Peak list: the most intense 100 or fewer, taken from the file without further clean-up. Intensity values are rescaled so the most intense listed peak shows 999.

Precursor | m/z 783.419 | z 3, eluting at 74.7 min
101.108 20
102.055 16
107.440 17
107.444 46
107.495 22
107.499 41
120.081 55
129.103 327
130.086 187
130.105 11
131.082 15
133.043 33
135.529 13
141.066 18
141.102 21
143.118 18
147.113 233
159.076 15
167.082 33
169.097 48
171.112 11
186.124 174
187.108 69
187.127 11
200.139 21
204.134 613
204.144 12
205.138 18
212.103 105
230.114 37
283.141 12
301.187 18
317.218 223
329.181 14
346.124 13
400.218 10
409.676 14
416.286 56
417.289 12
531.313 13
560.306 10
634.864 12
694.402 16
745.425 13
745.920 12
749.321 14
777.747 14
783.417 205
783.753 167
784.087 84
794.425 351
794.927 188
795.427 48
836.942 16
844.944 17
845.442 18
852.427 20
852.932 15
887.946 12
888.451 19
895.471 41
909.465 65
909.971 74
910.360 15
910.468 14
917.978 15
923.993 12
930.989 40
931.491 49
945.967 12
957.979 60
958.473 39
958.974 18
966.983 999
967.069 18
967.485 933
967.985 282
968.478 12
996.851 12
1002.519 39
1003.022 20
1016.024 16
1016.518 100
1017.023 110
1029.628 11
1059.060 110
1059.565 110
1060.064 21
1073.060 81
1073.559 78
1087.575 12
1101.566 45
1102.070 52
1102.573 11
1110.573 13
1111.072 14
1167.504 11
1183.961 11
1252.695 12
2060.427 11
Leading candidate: GTAVAIC[Carbamidomethyl]RRLGIFGDTEDVLGK
Probability: 99%
Calculated mass: 2347.2318 Da
Explained intensity: 86%
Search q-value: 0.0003
Residues whose order the peaks leave open: G1-T2, I6-I12, F13-D15
Identified fragments:
ion	m/z
immonium K	101.108
immonium E	102.055
immonium F	120.081
y1-H2O	129.103
y1-NH3	130.086
y1-H2O M+1	130.105
a2	131.082
immonium C(cam)	133.043
b2-H2O	141.066
int(AV-CO)	143.118
y1	147.113
b2	159.076
int(AV)	171.112
y2-H2O	186.124
y2-NH3	187.108
y2-H2O M+1	187.127
y2	204.134
y2 M+1	205.138
b3-H2O	212.103
b3	230.114
a4	301.187
y3	317.218
b4	329.181
int(DTE)	346.124
b5	400.218
y4	416.286
y4 M+1	417.289
y5	531.313
b12++	634.864
prec-NH3+++	777.747
prec+++	783.417
prec+++ M+1	783.753
prec+++ M+2	784.087
b15++	794.425
b15++ M+1	794.927
b15++ M+2	795.427
b16++	844.944
b16++ M+1	845.442
b17++	909.465
b17++ M+1	909.971
b17++ M+2	910.468
b18-H2O++	957.979
b18-H2O++ M+1	958.473
b18-H2O++ M+2	958.974
b18++	966.983
b18++ M+1	967.485
b18++ M+2	967.985
b18++ M+3	968.478
b19++	1016.518
b19++ M+1	1017.023
b20++	1073.060
b20++ M+1	1073.559
b21++	1101.566
b21++ M+1	1102.070
b21++ M+2	1102.573

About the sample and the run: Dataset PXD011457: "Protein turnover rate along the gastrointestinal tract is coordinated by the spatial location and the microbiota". The sample analysed here came from Mus musculus. The sample: fraction: SAX fraction pH 3. For digestion, trypsin was used. Tandem mass spectra were obtained by HCD.